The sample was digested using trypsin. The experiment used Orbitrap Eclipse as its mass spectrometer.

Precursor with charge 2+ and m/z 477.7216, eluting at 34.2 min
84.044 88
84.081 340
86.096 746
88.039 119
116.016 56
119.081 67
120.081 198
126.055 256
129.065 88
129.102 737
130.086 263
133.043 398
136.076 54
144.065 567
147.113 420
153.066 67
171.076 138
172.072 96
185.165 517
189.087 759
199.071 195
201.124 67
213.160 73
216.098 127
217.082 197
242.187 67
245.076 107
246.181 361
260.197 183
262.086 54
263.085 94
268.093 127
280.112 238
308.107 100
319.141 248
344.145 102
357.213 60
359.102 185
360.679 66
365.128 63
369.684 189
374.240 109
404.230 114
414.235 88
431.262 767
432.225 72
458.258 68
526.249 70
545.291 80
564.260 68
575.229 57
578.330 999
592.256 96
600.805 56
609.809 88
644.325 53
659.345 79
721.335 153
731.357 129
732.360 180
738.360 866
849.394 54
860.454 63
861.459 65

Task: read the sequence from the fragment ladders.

Taking the precursor at m/z 477.7216 with its charge of 2+, we get a neutral mass of 953.429 Da.

Reading the y ions from the C-terminus, with water plus a proton (19.018) as the start:
y1 147.113: +128.095 = K
y2 260.197: +113.084 = L/I
y3 374.240: +114.043 = N
y4 431.262: +57.022 = G
y5 578.330: +147.068 = F
y6 738.360: +160.030 = C(+57.02)
Mass difference, last y ion to MH+: 216.08 = a gap that could be D + T, or E + S

Partial sequence: [216.08 Da]C(+57.02)FGNLK. I and L are not distinguished.

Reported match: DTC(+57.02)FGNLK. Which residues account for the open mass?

- DT: calculated 216.075, observed 216.08
Total: 953.428 Da calculated, 953.429 Da from the precursor.

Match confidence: 99%
Peak identities: [(578.33, "y5"), (738.36, "y6"), (431.26, "y4"), (189.09, "a2"), (86.10, "immonium L/I"), (129.10, "y1-18"), (147.11, "y1"), (133.04, "immonium C(cam)"), (84.08, "immonium K-17"), (130.09, "y1-17"), (319.14, "internal-FGN"), (280.11, "internal-C(+57.02)F-28"), (120.08, "immonium F"), (217.08, "b2"), (199.07, "b2-18"), (369.68, "y6^2"), (359.10, "b3-18"), (260.20, "y2"), (721.34, "y6-17"), (88.04, "a1"), (374.24, "y3"), (308.11, "internal-C(+57.02)F"), (172.07, "internal-GN"), (414.24, "y4-17"), (432.23, "internal-FGNL"), (242.19, "y2-18"), (365.13, "internal-C(+57.02)FG"), (357.21, "y3-17"), (262.09, "internal-TC(+57.02)")]